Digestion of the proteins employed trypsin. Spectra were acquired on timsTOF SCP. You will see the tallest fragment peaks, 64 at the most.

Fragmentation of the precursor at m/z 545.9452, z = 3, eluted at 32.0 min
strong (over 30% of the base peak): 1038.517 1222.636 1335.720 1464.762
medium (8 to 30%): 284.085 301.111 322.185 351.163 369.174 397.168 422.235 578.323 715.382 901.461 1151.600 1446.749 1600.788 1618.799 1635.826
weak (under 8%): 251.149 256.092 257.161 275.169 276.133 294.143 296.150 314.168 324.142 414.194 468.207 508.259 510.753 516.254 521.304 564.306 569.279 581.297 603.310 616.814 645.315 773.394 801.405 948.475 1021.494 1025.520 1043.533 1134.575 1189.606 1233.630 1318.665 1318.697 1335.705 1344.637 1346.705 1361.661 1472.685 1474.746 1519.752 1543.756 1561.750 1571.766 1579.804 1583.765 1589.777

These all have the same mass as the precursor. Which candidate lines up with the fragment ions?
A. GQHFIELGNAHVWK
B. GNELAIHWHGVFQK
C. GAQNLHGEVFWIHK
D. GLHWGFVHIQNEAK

Option B. The b and y ions that match come to 0 for A, 14 for B, 0 for C and 0 for D.

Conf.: almost certain, 99%
Annotated peaks: 1222.636 y(10), 1335.720 y(11), 1038.517 y(8), 1464.762 y(12), 1151.600 y(9), 1446.749 y(12)-H2O, 715.382 y(6), 901.461 y(7), 578.323 y(5), 301.111 b(3), 284.085 b(3)-NH3, 1635.826 precursor, 422.235 y(3), 322.185 internal-AIH, 397.168 b(4)-NH3, 468.207 b(5)-NH3, 324.142 internal-HW, 508.259 internal-AIHW, 275.169 y(2), 1318.697 y(11)-NH3, 1021.494 y(8)-NH3, 603.310 y(10)-NH3^2, 1134.575 y(9)-NH3, 1361.661 b(12), 1472.685 b(13)-NH3, 414.194 b(4), 251.149 internal-IH, 314.168 internal-ELA, 521.304 y(4), 1344.637 b(12)-NH3, 276.133 internal-FQ, 296.150 internal-HW-CO, 257.161 y(2)-H2O